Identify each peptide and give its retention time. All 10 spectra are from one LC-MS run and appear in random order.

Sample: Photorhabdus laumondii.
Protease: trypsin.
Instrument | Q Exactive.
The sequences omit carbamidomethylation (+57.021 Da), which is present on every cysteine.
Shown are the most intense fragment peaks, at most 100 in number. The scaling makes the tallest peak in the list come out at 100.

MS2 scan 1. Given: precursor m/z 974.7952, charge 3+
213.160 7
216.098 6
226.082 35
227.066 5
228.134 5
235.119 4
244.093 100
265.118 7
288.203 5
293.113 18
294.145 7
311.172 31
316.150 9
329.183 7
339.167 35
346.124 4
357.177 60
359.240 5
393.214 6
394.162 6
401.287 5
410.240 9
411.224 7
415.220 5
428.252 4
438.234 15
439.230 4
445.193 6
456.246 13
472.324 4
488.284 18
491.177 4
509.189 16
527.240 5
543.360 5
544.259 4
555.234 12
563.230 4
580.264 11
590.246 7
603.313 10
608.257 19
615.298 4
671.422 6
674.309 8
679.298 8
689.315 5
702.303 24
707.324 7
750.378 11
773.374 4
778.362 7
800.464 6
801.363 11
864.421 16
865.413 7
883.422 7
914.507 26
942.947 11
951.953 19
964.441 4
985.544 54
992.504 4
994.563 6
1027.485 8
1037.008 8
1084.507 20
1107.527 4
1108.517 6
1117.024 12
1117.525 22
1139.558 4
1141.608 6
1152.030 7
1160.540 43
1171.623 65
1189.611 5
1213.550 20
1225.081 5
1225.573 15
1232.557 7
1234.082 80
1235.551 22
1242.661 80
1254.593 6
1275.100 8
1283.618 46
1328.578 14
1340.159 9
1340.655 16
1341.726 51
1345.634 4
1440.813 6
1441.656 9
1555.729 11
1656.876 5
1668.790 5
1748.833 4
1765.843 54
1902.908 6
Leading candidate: ENIVFSCGIHPLNLDEGYNFDELAR
Conf.: 99%
Other contenders: n/a
Annotation:
244.093 b2
1234.082 y21++
357.177 b3
1765.843 y15
1283.618 y22++
1160.540 b20++
226.082 b2-H2O
339.167 b3-H2O
1117.525 y19++ iso1
1084.507 y9
1213.550 y10
951.953 y16++
488.284 y4
1340.655 y23++ iso1
864.421 y7
438.234 b4-H2O
1328.578 y11
456.246 b4
1117.024 y19++
942.947 y16-H2O++
750.378 y6
603.313 b5
1441.656 y12
1340.159 y23++
1037.008 y18++
1275.100 y22-NH3++
1027.485 y8
883.422 y15++
213.160 int(IV)
778.362 y13++
329.183 a3
865.413 y7 iso1
1152.030 b20-NH3++
216.098 a2
1254.593 b11
1902.908 y16
1108.517 y19-NH3++
1668.790 y14
228.134 int(NI)
359.240 y3
227.066 b2-NH3
439.230 b4-H2O iso1
428.252 a4
235.119 int(HP)
Likely also present: YETDVVAWANEQAALLR, 2+, precursor 974.99. Ions: y2 288.203, b2 293.113, b3 394.162, y3 401.287, y4 472.324, b4 509.189, y5 543.360, b5 608.257, y6 671.422, b6 707.324, y7 800.464, y8 914.507, b8 964.441, y9 985.544, y10 1171.623, y11 1242.661, y12 1341.726, y13 1440.813, y15 1656.876
Recorded at 65.9 min

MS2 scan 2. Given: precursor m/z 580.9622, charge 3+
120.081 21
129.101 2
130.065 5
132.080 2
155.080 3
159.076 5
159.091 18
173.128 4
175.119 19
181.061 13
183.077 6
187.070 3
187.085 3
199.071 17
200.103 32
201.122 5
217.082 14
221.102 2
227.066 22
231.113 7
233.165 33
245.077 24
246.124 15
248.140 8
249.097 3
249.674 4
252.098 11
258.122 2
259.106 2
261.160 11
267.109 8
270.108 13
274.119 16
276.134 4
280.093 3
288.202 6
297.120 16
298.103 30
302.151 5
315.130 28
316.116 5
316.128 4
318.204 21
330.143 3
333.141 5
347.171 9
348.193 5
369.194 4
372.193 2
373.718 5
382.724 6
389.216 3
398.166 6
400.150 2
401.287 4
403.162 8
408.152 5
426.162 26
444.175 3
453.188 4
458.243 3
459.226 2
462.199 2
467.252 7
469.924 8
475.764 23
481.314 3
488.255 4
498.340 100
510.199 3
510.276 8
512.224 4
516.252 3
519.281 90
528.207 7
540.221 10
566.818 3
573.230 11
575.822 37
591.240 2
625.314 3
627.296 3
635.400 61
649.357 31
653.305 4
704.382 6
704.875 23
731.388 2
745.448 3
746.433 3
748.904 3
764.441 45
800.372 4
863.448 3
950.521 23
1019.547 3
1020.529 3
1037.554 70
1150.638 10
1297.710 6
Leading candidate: EDAQFISWEHPIIR
Conf.: 99%
Other contenders: n/a
Annotation:
498.340 y4
519.281 y8++
1037.554 y8
635.400 y5
764.441 y6
575.822 y9++
233.165 int(FI-CO)
200.103 int(AQ)
649.357 y10++
298.103 b3-H2O
315.130 int(DAQ)
426.162 b4-H2O
245.077 b2
704.875 y11-NH3++
475.764 y7++
950.521 y7
227.066 b2-H2O
318.204 y5++
120.081 F immonium
175.119 y1
159.091 W immonium
274.119 int(SW)
246.124 int(SW-CO)
217.082 a2
261.160 int(FI)
573.230 b5-H2O
1150.638 y9
540.221 int(SWEH)
347.171 int(AQF)
267.109 int(EH)
510.276 y8-H2O++
403.162 int(SWE)
248.140 int(QF-CO)
467.252 y7-NH3++
288.202 y2
382.724 y6++
704.382 y11-H2O++
1297.710 y10
373.718 y6-H2O++
159.076 int(DA-CO)
201.122 int(IS)
348.193 int(FIS)
316.116 b3
453.188 int(WEH)
276.134 int(QF)
316.128 int(WE)
249.674 y4++
401.287 y3
173.128 int(IS-CO)
187.070 int(DA)
249.097 int(EH-H2O)
1020.529 y8-NH3
746.433 y6-H2O
444.175 b4
748.904 y12++
1019.547 y8-H2O
516.252 int(ISWE)
481.314 y4-NH3
389.216 int(QFI)
566.818 y9-H2O++
591.240 b5
462.199 int(DAQF)
Recorded at 49.5 min

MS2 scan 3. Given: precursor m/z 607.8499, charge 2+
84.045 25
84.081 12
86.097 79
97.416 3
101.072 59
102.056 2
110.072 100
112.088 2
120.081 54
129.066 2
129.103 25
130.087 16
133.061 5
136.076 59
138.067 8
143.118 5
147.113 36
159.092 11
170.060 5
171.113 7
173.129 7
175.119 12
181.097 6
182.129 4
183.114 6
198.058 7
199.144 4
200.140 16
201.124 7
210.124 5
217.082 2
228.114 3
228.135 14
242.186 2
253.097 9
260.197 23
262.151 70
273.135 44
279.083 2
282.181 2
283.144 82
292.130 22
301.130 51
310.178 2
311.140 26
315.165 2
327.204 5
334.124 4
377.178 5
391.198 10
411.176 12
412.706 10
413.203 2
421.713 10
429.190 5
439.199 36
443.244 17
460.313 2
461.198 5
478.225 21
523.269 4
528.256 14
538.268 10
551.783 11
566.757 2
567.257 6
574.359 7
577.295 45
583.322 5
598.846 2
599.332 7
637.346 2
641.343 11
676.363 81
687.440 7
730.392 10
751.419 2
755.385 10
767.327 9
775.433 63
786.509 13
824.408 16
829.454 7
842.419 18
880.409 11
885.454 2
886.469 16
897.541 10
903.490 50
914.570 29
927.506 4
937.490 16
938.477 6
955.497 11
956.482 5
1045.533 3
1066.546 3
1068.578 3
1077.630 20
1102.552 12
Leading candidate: HYQVINSIIK
Conf.: 99%
Other contenders: n/a
Annotation:
110.072 H immonium
86.097 L/I immonium
101.072 Q immonium
136.076 Y immonium
301.130 b2
273.135 a2
147.113 y1
914.570 y8
129.103 y1-H2O
84.045 Q-NH3 immonium
260.197 y2
1077.630 y9
842.419 b7
130.087 y1-NH3
937.490 b8-H2O
824.408 b7-H2O
528.256 b4
786.509 y7
411.176 b3-H2O
84.081 K-NH3 immonium
641.343 b5
955.497 b8
755.385 b6
897.541 y8-NH3
421.713 b7++
391.198 int(YQV)
412.706 b7-H2O++
574.359 y5
687.440 y6
599.332 parent-NH3++
938.477 b8-NH3
327.204 int(VIN)
429.190 b3
927.506 a8
1068.578 b9
598.846 parent-H2O++
315.165 int(INS)
413.203 b7-NH3++
242.186 y2-H2O
460.313 y4
Recorded at 31.9 min

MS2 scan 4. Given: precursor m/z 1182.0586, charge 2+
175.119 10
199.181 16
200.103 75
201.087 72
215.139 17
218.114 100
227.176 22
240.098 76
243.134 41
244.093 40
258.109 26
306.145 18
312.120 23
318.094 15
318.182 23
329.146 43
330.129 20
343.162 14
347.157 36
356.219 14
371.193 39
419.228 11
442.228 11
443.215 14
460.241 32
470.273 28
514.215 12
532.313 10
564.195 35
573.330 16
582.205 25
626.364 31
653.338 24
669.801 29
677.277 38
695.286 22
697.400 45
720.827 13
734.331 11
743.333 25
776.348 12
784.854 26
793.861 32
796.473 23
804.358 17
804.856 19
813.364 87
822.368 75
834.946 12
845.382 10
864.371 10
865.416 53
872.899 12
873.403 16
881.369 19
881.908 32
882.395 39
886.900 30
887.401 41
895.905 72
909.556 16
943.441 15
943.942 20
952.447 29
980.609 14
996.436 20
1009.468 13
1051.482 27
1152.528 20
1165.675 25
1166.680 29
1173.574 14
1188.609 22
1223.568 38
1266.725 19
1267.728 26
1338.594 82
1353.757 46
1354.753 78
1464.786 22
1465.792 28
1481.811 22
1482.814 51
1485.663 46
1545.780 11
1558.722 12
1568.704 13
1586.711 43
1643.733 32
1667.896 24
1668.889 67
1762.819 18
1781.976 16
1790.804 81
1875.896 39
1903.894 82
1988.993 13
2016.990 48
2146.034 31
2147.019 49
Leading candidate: DQVGPRPDGETADFTGFILEQA
Conf.: 99%
Other contenders: n/a
Annotation:
218.114 y2
813.364 b16-H2O++
1338.594 b13
1903.894 b18
1790.804 b17
240.098 int(EQ-H2O)
822.368 b16++
200.103 y2-H2O
895.905 b17++
201.087 y2-NH3
865.416 b8
1485.663 b14
1586.711 b15
329.146 y3-H2O
887.401 b17-H2O++ iso1
243.134 int(LE)
244.093 b2
371.193 int(LEQ)
1875.896 a18
1223.568 b12
347.157 y3
460.241 y4
1643.733 b16
793.861 b15++
886.900 b17-H2O++
669.801 b13++
952.447 b18++
1051.482 b10
784.854 b15-H2O++
258.109 int(EQ)
743.333 b14++
653.338 b6
318.182 int(GFI)
227.176 int(IL)
330.129 y3-NH3
1152.528 b11
943.942 b18-NH3++
1762.819 a17
306.145 int(FTG)
215.139 int(LE-CO)
199.181 int(IL-CO)
573.330 y5
943.441 b18-H2O++
443.215 y4-NH3
343.162 b3
356.219 int(ILE)
1568.704 b15-H2O
1558.722 a15
734.331 b14-H2O++
419.228 int(TGFI)
442.228 y4-H2O
Recorded at 65.6 min

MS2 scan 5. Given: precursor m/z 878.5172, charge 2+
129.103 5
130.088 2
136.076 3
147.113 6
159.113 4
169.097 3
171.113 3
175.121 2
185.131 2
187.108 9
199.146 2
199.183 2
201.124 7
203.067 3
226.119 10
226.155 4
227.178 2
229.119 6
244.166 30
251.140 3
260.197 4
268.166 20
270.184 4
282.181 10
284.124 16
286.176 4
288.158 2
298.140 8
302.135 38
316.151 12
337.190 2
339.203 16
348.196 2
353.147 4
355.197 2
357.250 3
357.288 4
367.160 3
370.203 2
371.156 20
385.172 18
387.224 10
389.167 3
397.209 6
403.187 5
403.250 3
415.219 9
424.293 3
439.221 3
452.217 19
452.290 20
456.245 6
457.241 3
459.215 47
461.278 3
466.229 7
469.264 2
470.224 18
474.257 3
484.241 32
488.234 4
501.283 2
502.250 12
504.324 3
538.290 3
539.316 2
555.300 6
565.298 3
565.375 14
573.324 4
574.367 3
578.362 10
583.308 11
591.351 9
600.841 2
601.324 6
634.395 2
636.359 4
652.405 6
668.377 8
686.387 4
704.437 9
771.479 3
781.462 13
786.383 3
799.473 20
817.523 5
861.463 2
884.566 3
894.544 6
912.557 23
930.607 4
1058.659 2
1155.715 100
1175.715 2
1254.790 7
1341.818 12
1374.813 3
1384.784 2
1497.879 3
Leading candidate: VSDLSVPQLILSFIPK
Conf.: 99%
Other contenders: n/a
Annotation:
1155.715 y10
302.135 b3
484.241 b5-H2O
244.166 y2
452.290 int(PQLI)
339.203 int(PQL)
284.124 b3-H2O
565.375 int(PQLIL)
502.250 b5
316.151 int(SDL)
1341.818 y12
583.308 b6-H2O
387.224 a4
578.362 y10++
226.119 int(PQ)
415.219 b4
704.437 y6
187.108 b2
591.351 y5
298.140 int(SDL-H2O)
1254.790 y11
201.124 int(LS)
147.113 y1
652.405 int(PQLILS)
601.324 b6
229.119 int(DL)
397.209 b4-H2O
817.523 y7
129.103 y1-H2O
403.187 int(SDLS)
159.113 a2
930.607 y8
573.324 a6
226.155 y2-H2O
504.324 y4
474.257 a5
357.250 y3
461.278 int(ILSF)
169.097 b2-H2O
203.067 int(SD)
1058.659 y9
130.088 y1-NH3
227.178 int(LI)
348.196 int(LSF)
199.183 int(LI-CO)
Recorded at 87.8 min

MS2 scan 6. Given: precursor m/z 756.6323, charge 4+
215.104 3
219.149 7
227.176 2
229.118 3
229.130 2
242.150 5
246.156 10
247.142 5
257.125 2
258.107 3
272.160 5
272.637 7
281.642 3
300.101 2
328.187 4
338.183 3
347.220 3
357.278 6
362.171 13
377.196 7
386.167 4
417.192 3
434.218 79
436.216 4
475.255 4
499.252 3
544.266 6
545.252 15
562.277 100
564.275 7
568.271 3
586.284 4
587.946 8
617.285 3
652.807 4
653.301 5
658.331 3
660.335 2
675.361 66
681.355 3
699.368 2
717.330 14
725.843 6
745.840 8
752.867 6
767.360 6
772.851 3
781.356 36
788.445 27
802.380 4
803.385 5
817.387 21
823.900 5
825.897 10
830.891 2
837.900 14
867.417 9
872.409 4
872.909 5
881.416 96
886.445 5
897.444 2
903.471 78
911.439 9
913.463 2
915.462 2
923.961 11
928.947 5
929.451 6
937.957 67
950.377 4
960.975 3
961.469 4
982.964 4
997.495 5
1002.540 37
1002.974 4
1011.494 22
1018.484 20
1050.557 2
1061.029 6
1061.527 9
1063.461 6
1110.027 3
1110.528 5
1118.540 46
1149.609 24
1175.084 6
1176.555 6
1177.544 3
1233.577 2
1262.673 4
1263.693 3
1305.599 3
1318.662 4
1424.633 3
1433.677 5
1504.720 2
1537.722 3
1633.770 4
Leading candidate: TVAGQEIITHMHDAEQIFVDLLQGMAR
Conf.: 99%
Other contenders: n/a
Annotation:
562.277 y5
881.416 b16++
434.218 y4
903.471 y8
937.957 b17++
675.361 y6
1118.540 b20++
1002.540 y9
788.445 y7
1149.609 y10
1011.494 b18++
817.387 b15++
362.171 int(FVD)
246.156 y2
1061.527 b19++ iso1
587.946 b16+++
377.196 y3
219.149 int(FV-CO)
929.451 b17-NH3++
752.867 b14++
1175.084 b21++
1061.029 b19++
872.909 b16-NH3++
928.947 b17-H2O++
1433.677 b13
242.150 int(QI)
247.142 int(FV)
1110.528 b20-NH3++ iso1
886.445 y8-NH3
272.160 b3
1633.770 b15
872.409 b16-H2O++
1318.662 b12
586.284 b6
386.167 int(AGQE)
475.255 int(IFVD)
328.187 int(VDL)
1002.974 b18-NH3++
681.355 b7-H2O
658.331 y6-NH3
417.192 y4-NH3
281.642 y5++
215.104 int(VD)
1110.027 b20-NH3++
338.183 y6++
568.271 b6-H2O
258.107 int(QE)
229.118 int(DL)
699.368 b7
257.125 int(AGQ)
1504.720 b14
229.130 y2-NH3
1050.557 b10
227.176 int(II)
Recorded at 88.3 min

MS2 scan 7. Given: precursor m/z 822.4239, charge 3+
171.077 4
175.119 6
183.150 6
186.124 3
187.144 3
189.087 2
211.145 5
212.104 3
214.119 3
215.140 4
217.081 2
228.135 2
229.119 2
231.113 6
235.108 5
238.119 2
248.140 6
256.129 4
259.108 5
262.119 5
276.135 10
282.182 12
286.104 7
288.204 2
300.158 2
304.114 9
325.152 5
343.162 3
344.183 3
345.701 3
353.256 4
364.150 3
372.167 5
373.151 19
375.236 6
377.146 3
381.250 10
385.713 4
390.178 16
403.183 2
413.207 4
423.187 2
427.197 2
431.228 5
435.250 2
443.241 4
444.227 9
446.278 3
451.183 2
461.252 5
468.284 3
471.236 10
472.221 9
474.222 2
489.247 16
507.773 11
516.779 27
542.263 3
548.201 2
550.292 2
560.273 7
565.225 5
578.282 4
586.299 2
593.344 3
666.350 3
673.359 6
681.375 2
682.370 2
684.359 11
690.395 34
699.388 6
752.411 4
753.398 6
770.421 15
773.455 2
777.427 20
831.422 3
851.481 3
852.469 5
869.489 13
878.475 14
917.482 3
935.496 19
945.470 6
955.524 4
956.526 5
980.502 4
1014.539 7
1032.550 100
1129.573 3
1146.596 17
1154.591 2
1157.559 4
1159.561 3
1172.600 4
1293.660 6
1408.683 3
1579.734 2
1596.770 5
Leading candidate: QFNVPIAVSTDFNPGTSPFASLR
Conf.: 99%
Other contenders: n/a
Annotation:
1032.550 y10
690.395 y6
516.779 y10++
777.427 y7
935.496 y9
373.151 b3-NH3
1146.596 y11
390.178 b3
489.247 b4
770.421 b7
878.475 y8
869.489 b8
282.182 int(PIA)
507.773 y10-H2O++
471.236 b4-H2O
276.135 b2
381.250 int(VPIA)
472.221 b4-NH3
304.114 int(STD)
286.104 int(STD-H2O)
1014.539 y10-H2O
183.150 int(PI-CO)
175.119 y1
753.398 b7-NH3
1293.660 y12
375.236 y3
248.140 a2
699.388 b6
262.119 int(FN)
461.252 a4
431.228 y8-NH3++
211.145 int(PI)
852.469 b8-NH3
1596.770 y15
259.108 b2-NH3
372.167 b3-H2O
956.526 b9
752.411 b7-H2O
1172.600 b11
256.129 int(PGT)
171.077 int(ST-H2O)
980.502 y19-NH3++
214.119 int(NV)
446.278 y4
851.481 b8-H2O
212.104 int(NP)
593.344 y5
345.701 y6++
468.284 int(PIAVS)
343.162 int(PGTS)
1129.573 y11-NH3
186.124 int(NV-CO)
364.150 int(TDF)
1408.683 y13
377.146 int(DFN)
917.482 y9-H2O
403.183 int(VSTD)
1154.591 b11-H2O
288.204 y2
681.375 b6-H2O
586.299 b5
217.081 int(TD)
451.183 int(STDF)
1579.734 y15-NH3
189.087 int(ST)
238.119 int(PGT-H2O)
Recorded at 71.5 min

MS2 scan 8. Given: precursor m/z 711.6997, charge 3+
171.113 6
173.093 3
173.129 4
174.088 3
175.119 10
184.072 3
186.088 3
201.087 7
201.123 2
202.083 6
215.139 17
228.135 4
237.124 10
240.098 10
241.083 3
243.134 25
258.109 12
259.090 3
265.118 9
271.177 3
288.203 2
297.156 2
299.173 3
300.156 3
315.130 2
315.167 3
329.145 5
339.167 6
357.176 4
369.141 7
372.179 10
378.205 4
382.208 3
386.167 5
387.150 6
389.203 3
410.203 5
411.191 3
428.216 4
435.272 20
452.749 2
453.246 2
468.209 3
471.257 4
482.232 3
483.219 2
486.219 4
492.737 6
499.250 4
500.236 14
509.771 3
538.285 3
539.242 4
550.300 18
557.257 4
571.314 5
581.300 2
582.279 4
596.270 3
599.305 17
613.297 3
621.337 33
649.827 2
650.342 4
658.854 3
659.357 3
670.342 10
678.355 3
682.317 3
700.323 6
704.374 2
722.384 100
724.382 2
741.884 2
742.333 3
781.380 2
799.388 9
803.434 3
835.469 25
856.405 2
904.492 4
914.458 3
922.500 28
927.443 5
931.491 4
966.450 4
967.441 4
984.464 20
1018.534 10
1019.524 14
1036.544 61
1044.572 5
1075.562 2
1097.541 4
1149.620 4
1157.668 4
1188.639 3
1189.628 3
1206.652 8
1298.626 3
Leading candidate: LEEQVAEQGINSLTADFLR
Conf.: 99%
Other contenders: n/a
Annotation:
722.384 y6
1036.544 y9
621.337 y5
922.500 y8
835.469 y7
243.134 b2
984.464 b9
435.272 y3
550.300 y4
215.139 a2
599.305 b5
500.236 b4
1019.524 y9-NH3
258.109 int(EQ)
1018.534 y9-H2O
670.342 b6
240.098 int(EQ-H2O)
175.119 y1
372.179 b3
799.388 b7
1206.652 y11
369.141 int(EEQ-H2O)
201.087 int(AE)
171.113 int(VA)
339.167 int(EQV-H2O)
387.150 int(EEQ)
202.083 int(NS)
927.443 b8
386.167 int(AEQG)
329.145 int(AEQ)
571.314 a5
428.216 int(EQVA)
904.492 y8-H2O
582.279 b5-NH3
228.135 int(QV)
1149.620 y10
966.450 b9-H2O
486.219 int(EEQV)
967.441 b9-NH3
1097.541 b10
173.129 int(SL-CO)
357.176 int(EQV)
315.167 int(INS)
241.083 int(EE-H2O)
259.090 int(EE)
299.173 int(QVA)
174.088 int(NS-CO)
659.357 y12-H2O++ iso1
173.093 int(TA)
1189.628 y11-NH3
1298.626 b12
271.177 y2-NH3
184.072 int(NS-H2O)
186.088 int(QG)
300.156 int(VAE)
1188.639 y11-H2O
509.771 y9-H2O++
658.854 y12-H2O++
297.156 int(INS-H2O)
453.246 y8-H2O++ iso1
452.749 y8-H2O++
201.123 int(SL)
288.203 y2
315.130 int(EQG)
704.374 y6-H2O
781.380 b7-H2O
Recorded at 68.7 min

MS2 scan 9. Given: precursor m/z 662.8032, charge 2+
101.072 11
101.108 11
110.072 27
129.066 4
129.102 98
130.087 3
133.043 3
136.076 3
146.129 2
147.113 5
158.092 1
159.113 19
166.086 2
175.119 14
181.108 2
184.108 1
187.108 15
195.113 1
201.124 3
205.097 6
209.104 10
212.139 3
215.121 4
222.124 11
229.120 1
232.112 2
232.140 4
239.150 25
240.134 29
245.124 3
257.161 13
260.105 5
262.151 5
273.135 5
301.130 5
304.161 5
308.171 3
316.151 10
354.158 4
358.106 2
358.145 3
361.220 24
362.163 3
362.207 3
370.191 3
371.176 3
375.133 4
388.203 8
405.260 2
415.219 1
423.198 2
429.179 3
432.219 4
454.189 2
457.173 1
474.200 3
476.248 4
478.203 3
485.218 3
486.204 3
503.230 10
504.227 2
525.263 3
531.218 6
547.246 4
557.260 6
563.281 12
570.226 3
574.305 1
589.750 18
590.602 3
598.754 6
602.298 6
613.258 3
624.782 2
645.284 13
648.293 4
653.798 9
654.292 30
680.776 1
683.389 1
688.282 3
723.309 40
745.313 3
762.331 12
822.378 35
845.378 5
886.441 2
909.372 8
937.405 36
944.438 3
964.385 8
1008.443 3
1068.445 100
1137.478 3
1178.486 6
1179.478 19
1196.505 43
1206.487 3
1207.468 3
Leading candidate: KQMDVCSDVSR
Conf.: 99%
Other contenders: n/a
Annotation:
1068.445 y9
1196.505 y10
723.309 y6
937.405 y8
822.378 y7
654.292 parent-NH3++
240.134 b2-NH3
239.150 b2-H2O
361.220 y3
1179.478 y10-NH3
589.750 y10-H2O++
175.119 y1
257.161 b2
563.281 y5
762.331 b6
101.108 a1
101.072 Q immonium
503.230 b4
653.798 parent-H2O++
388.203 b3
964.385 b8
602.298 b5
598.754 y10++
1178.486 y10-H2O
262.151 y2
273.135 y5-H2O++
260.105 int(QM)
476.248 y4
375.133 int(QMD)
371.176 b3-NH3
370.191 b3-H2O
362.163 y6++
486.204 b4-NH3
474.200 int(QMDV)
133.043 C(cam) immonium
485.218 b4-H2O
245.124 y2-NH3
232.112 int(QM-CO)
504.227 b4 iso1
158.092 y1-NH3
574.305 a5
Likely also present: SVEVM[Oxidation]NTDAEGR, 2+, precursor 662.29. Ions: b2 187.108, y2 232.140, b3 316.151, b4 415.219, y4 432.219, y5 547.246, y6 648.293, y8 909.372, y9 1008.443, y10 1137.478
Recorded at 14.2 min

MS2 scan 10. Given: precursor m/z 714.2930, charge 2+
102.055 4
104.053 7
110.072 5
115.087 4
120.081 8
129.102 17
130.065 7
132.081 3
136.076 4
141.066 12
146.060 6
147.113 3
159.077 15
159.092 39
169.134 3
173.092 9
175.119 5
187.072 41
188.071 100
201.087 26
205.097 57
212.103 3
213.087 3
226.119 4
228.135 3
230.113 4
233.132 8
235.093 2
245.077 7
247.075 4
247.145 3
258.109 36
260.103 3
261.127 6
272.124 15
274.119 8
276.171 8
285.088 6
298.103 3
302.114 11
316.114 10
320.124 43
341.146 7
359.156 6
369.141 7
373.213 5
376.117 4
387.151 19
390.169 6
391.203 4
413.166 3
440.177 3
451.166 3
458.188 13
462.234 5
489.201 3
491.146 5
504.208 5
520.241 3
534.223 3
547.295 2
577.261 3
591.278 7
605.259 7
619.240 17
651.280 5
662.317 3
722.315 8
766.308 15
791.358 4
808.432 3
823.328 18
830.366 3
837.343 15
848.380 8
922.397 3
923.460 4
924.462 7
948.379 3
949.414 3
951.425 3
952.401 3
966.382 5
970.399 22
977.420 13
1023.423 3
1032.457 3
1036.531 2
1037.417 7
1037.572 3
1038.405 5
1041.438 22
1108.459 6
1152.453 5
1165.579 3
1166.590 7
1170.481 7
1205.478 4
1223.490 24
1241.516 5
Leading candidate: ADAEAFKDEMDW
Conf.: 99%
Other contenders: n/a
Annotation:
205.097 y1
320.124 y2
187.072 b2
159.092 W immonium
258.109 b3
201.087 int(AE)
1223.490 b11
1041.438 y8
970.399 y7
387.151 b4
823.328 y6
272.124 int(AEA)
159.077 a2
977.420 b9
458.188 b5
302.114 y2-H2O
316.114 int(DAE)
173.092 int(AE-CO)
120.081 F immonium
276.171 int(FK)
848.380 b8
369.141 b4-H2O
605.259 b6
1170.481 y9
245.077 int(DE)
104.053 M immonium
359.156 a4
1108.459 b10
462.234 int(AFKD)
1241.516 y10
491.146 int(DEMD)
504.208 int(KDEM)
247.075 int(MD)
102.055 E immonium
1205.478 b11-H2O
376.117 int(DEM)
391.203 int(FKD)
230.113 a3
298.103 int(DAE-H2O)
520.241 int(FKDE)
440.177 b5-H2O
830.366 b8-H2O
1023.423 y8-H2O
577.261 a6
451.166 y3
Recorded at 46.5 min